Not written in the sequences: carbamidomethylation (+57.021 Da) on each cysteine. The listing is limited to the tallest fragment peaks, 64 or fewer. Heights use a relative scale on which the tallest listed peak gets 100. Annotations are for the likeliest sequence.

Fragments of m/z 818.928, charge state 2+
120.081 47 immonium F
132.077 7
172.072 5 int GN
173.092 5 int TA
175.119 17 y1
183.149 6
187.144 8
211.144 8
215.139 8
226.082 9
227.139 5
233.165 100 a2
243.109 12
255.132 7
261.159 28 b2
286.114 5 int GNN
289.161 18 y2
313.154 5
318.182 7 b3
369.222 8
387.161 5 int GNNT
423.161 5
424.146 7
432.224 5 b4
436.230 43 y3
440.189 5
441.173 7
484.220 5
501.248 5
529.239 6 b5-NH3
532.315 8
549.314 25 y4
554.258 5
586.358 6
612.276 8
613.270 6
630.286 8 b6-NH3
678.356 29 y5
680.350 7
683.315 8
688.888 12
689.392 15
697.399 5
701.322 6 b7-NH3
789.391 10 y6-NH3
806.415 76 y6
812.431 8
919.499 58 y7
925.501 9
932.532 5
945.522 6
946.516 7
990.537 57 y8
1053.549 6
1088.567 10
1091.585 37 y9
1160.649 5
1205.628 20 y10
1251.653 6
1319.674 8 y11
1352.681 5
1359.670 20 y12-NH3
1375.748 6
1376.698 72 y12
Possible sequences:
* FIGNNTAIQEIFNR [0.99]
PTMs: none
Elemental formula: C73H113N21O22
Theoretical neutral mass: 1635.8369 Da
Bonds covered: 12 of 13
Source protein: Tubulin beta-1 chain (TUBB1, Q9H4B7)
Protein's organism: Homo sapiens
Order not fixed by the main ion series: F1-I2

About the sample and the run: Material from Homo sapiens was analysed. Sample details: material: peripheral blood mononuclear cell nuclear extract; treatment: none (nuclear proteome); extract: nuclear extract, FASP digest; method: label-free, SAX fractionation; fraction: SAX pH 8. Fragmentation by HCD.